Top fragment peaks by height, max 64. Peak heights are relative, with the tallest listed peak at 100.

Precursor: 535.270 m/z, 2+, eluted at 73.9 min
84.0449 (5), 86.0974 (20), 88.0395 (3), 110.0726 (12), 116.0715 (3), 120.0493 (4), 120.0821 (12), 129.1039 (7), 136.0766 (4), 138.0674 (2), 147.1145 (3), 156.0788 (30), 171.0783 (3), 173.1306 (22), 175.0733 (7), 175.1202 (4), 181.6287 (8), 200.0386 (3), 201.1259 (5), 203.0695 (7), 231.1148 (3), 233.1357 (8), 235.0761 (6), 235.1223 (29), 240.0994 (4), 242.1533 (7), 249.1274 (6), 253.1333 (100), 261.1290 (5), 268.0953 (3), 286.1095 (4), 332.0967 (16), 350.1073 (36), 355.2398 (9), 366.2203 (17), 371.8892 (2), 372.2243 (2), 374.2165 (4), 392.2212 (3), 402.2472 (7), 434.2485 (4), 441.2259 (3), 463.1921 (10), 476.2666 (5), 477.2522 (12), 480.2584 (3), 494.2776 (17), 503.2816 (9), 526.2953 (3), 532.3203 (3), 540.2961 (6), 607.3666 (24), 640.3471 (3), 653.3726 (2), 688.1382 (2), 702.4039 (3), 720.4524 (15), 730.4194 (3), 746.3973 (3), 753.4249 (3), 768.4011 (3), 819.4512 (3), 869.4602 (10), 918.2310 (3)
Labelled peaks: 156.0788 (y1 +H), 253.1333 (y2 +P), 366.2203 (y3 +L), 494.2776 (y4 +Q), 607.3666 (y5 +L), 720.4524 (y6 +L), 434.2485 (y7++ +M[Oxidation]), 203.0695 (b2 +DS), 350.1073 (b3 +M[Oxidation]), 463.1921 (b4 +L), 138.0674 (y1-H2O), 235.1223 (y2-H2O), 476.2666 (y4-H2O), 477.2522 (y4-NH3), 402.2472 (y7-CH4SO++), 286.1095 (b3-CH4SO), 332.0967 (b3-H2O), 753.4249 (b7-CH4SO), 88.0395 (a1), 175.0733 (a2), 503.2816 (p-CH4SO++), 233.1357 (int(M[Oxidation]L-CO)), 235.0761 (int(SM[Oxidation])), 242.1533 (int(LQ)), 261.1290 (int(M[Oxidation]L)), 355.2398 (int(LLQ)), 374.2165 (int(M[Oxidation]LL)), 84.0449 (Q-NH3 immonium), 86.0974 (L/I immonium), 110.0726 (H immonium)
Best match: DSM[Oxidation]LLQLPH - confident, 99%
PTMs: oxidation on M3
Share of listed intensity explained: 73%
Neutral mass: 1068.525 Da
Peptide ends: one end was not made by the enzyme
Order not fixed by the main ion series: D1-S2

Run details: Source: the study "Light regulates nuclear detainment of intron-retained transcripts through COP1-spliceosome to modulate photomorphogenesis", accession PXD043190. Origin (species): Arabidopsis thaliana. The sample: genotype: DCS3 overexpression (HA tag); treatment: immunoprecipitation bait DCS3 (HA tag). Proteolytic enzyme: trypsin. Run on Orbitrap Fusion, fragmented with HCD.